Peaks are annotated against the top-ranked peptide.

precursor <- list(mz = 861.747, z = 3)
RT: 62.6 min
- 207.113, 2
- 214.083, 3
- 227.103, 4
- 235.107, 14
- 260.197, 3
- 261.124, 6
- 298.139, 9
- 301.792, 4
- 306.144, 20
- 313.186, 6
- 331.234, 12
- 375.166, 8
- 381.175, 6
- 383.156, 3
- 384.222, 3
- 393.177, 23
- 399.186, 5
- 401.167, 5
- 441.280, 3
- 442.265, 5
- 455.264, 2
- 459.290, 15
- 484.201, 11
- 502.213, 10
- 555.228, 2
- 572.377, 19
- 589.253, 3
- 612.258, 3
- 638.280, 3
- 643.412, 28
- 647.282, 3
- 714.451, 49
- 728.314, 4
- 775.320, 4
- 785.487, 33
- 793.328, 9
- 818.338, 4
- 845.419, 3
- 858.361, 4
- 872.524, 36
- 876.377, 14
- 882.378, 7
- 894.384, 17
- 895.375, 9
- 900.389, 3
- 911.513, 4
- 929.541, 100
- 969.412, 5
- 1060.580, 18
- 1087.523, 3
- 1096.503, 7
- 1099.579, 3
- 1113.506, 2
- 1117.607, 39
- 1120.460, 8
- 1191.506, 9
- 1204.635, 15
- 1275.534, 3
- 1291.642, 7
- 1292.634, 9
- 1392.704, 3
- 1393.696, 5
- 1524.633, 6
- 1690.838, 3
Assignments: 929.54: y10 | 714.45: y7 | 1117.61: y12 | 872.52: y9 | 785.49: y8 | 643.41: y6 | 393.18: b4 | 306.14: b3 | 572.38: y5 | 1060.58: y11 | 894.38: b9 | 459.29: y4 | 1204.64: y13 | 876.38: b9-H2O | 235.11: internal FS | 331.23: y3 | 502.21: internal PSSET | 1191.51: b12 | 298.14: internal PEA | 793.33: b8 | 1120.46: b11 | 375.17: b4-H2O | 313.19: internal ALQ | 401.17: internal PSSE | 399.19: internal TPEA | 442.27: y4-NH3 | 1393.70: y15 isotope | 775.32: b8-H2O | 227.10: internal PE | 384.22: internal AALQ | 1087.52: y23-NH3^2 | 1392.70: y15 | 260.20: y2 | 1099.58: y12-H2O | 441.28: y4-H2O | 845.42: y18^2 | 207.11: internal FS-CO
Candidates, best first: {"SAFSPSSETPEATSSGMGSAAALQALK": 0.98}
Chemical formula: C108H175N29O42S
Bonds covered: 18 of 26
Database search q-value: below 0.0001
Source protein: DUF7721 domain-containing protein (SMACR_00186, A0A8S9A4J2)
Location: 128-154
Species: Sordaria macrospora
Observed mass: 2582.219 Da
Termini: one end was not made by the enzyme

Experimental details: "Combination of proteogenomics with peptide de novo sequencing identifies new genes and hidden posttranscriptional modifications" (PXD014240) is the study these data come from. Organism(s): Sordaria macrospora. Experimental condition: strain: R19027 (wild type); genotype: wild type; genome: PRJNA391581; material: mycelium; time: 7 days; medium: BMM liquid medium; method: trypsin digestion, pH 8. Enzyme: trypsin.